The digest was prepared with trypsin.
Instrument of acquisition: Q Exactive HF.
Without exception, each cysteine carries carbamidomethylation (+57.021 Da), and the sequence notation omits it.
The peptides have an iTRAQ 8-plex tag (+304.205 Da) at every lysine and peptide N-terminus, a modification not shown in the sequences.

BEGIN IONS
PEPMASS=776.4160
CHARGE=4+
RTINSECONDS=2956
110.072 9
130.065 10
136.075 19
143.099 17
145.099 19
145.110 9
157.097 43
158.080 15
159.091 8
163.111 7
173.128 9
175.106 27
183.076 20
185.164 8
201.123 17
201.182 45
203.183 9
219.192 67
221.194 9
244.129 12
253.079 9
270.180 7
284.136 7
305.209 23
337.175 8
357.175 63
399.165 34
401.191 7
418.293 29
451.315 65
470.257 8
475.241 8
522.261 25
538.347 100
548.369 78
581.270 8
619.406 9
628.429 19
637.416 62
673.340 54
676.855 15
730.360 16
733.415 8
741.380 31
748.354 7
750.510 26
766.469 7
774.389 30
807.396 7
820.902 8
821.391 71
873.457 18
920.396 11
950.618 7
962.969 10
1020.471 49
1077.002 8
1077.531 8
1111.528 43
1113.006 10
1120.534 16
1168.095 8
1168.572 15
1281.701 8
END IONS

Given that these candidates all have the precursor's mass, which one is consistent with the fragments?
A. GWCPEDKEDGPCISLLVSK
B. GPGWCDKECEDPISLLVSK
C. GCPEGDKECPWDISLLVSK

Chosen: C (GCPEGDKECPWDISLLVSK).

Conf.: 99%
Explained peaks: 538.347 (y2), 821.391 (b9^2+), 451.315 (y1), 637.416 (y3), 1020.471 (b12^2+), 1111.528 (b14-H2O^2+), 399.165 (PWD internal), 741.380 (b8^2+), 750.510 (y4), 522.261 (b2), 305.209 (intact tag), 201.123 (IS internal), 1120.534 (b14^2+), 730.360 (b4-H2O), 676.855 (b7^2+), 1168.572 (b15-NH3^2+), 920.396 (b6), 962.969 (b11^2+), 173.128 (IS-CO internal), 619.406 (y3-H2O), 1077.002 (b13^2+), 159.091 (Imm-W), 284.136 (PW internal), 748.354 (b4), 950.618 (y6)